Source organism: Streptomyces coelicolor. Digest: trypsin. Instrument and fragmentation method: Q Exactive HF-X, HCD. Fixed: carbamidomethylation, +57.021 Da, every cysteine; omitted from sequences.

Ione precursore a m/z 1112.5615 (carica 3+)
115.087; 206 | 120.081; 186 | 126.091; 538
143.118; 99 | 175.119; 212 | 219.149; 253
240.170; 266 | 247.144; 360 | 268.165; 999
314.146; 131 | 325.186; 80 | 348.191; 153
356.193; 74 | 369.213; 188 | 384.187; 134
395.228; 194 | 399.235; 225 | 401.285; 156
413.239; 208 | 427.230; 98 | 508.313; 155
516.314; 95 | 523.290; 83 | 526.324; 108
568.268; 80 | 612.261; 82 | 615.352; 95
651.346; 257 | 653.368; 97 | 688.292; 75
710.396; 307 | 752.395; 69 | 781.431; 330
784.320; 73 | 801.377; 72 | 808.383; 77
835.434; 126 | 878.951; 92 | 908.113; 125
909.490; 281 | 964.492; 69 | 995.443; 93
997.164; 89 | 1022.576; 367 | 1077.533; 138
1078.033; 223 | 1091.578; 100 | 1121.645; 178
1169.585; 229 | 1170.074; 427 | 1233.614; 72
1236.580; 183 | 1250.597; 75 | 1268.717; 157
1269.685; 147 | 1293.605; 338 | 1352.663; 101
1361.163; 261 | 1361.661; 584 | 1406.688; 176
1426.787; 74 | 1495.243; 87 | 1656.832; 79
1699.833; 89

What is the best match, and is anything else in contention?
FVTPK[Acetyl]PSAGAPSPNTDGDQSAFVLQAGHDILR (confidence 99%)

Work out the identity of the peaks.
y1 175.119
y3 401.285
y4 516.314
y5 653.368
y6 710.396
y7 781.431
y8 909.490
y9 1022.576
y10 1121.645
y11 1268.717
y13 1426.787
y15++ 835.434
y20++ 1077.533
y22++ 1169.585
y24++ 1233.614
y27++ 1361.163
b2 247.144
b3 348.191
b5 615.352
y27-NH3++ 1352.663
b4-H2O 427.230
a2 219.149
int(TPK[Acetyl]) 369.213
int(PSAGA) 384.187
int(PK[Acetyl]PSA) 523.290
int(PSPNTD) 612.261
imm. F 120.081
imm. K(ac)-NH3 126.091
imm. K(ac) 143.118
y20++ iso1 1078.033
y27++ iso1 1361.661

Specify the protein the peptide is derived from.
Gp5/Type VI secretion system Vgr protein OB-fold domain-containing protein (SCO4246, Q9L0P5), residues 184 to 215.

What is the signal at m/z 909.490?
Ion y8 is the peak at m/z 909.490: the last 8 residues (QAGHDILR), charge 1+.

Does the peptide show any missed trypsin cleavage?
Zero missed sites.

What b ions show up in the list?
b2, b3 and b5.